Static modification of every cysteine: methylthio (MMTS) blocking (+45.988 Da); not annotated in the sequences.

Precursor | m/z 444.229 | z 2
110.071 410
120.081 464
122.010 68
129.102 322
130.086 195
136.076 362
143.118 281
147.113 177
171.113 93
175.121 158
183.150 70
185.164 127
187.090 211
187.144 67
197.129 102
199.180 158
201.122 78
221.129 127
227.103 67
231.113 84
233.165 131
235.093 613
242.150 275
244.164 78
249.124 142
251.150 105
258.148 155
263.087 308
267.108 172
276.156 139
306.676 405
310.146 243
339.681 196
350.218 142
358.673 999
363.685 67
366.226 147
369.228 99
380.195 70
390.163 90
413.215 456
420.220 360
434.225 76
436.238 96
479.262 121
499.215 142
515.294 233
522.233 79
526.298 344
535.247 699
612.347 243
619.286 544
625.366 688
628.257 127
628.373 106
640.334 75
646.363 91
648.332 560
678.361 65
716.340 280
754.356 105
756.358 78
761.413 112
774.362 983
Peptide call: LCVLHEK
Reliability: confident, 99%
Modifications: only the fixed ones
Matched intensity: 36%
Cleavages seen: 6 of 6
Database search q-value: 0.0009
Order not shown by the fragments: none
Peaks accounted for: 110.071 -> imm. H, 129.102 -> y(1)-H2O+, 130.086 -> y(1)-NH3+, 147.113 -> y(1)+, 235.093 -> a(2)+, 258.148 -> y(2)-H2O+, 263.087 -> b(2)+, 276.156 -> y(2)+, 350.218 -> internal VLH, 380.195 -> internal LHE, 413.215 -> y(3)+, 479.262 -> internal VLHE, 499.215 -> internal CVLH, 526.298 -> y(4)+, 625.366 -> y(5)+, 756.358 -> y(6)-H2O+, 774.362 -> y(6)+

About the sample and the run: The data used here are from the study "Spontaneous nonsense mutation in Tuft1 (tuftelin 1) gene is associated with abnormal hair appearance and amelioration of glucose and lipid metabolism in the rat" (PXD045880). The analysed material came from Rattus norvegicus. The sample: strain: BXH6 recombinant inbred; material: liver; genotype: wild type. Proteolytic enzyme: trypsin. Run on Orbitrap Exploris 480, fragmented with HCD.